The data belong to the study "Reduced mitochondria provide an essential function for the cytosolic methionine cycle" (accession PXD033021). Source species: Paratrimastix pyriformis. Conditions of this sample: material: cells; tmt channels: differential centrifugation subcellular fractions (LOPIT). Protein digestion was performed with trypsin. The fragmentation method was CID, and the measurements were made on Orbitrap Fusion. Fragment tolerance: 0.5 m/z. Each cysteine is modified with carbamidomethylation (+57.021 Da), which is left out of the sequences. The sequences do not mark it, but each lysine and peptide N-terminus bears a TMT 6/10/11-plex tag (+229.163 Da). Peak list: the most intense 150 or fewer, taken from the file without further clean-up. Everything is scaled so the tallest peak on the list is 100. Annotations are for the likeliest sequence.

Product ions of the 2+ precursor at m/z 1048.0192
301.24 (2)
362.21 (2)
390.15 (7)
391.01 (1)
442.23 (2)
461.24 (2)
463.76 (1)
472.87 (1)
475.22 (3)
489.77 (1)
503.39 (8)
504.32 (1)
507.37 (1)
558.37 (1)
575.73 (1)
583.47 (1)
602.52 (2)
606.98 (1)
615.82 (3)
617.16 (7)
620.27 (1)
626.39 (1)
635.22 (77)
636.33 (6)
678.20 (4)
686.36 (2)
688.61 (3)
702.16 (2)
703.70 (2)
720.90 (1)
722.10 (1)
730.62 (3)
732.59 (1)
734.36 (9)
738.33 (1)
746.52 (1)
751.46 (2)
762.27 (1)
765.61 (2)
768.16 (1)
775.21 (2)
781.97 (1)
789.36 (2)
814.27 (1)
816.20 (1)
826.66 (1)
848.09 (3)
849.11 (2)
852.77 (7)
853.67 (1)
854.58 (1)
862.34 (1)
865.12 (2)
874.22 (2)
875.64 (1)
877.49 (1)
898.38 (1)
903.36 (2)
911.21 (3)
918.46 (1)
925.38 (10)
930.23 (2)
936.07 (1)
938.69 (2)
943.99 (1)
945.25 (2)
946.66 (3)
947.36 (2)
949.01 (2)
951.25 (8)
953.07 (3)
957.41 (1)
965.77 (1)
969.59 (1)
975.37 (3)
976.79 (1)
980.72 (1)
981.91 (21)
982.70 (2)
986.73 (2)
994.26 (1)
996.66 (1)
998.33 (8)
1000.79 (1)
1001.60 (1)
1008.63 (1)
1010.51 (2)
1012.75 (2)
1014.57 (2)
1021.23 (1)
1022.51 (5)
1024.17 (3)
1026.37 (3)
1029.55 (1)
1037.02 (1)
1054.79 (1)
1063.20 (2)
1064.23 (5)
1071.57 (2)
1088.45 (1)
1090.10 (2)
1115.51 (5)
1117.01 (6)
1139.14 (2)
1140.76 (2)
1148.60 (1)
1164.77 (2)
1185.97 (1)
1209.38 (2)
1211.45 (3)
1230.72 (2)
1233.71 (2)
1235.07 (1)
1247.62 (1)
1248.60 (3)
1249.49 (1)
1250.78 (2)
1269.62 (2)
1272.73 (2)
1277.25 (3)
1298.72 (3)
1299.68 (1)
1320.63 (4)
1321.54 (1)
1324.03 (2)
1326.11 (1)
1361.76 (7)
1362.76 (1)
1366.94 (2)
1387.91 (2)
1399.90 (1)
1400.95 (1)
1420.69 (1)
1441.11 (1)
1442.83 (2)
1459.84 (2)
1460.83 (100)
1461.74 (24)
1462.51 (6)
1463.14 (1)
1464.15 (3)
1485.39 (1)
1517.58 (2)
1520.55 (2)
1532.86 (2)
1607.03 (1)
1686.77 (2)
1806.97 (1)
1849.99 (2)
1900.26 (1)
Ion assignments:
635.22  y5+
734.36  y6+ +V
686.36  b4+
1115.51  b8+
1361.76  b10+ +DM
1460.83  b11+ +V
1686.77  b13+ +PE
617.16  y5-H2O+
1442.83  b11-H2O+
636.33  y5+ 13C
1362.76  b10+ 13C
1461.74  b11+ 13C
What it could be:
* VLIMDNAEDMVPEYLN (0.99)
Chemical formula: C89[13C]4H148N19[15N]O30S2; Theoretical neutral mass: 2094.0216 Da; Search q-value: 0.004; Measured neutral mass: 2094.024 Da; Cleavage: one end was not made by the enzyme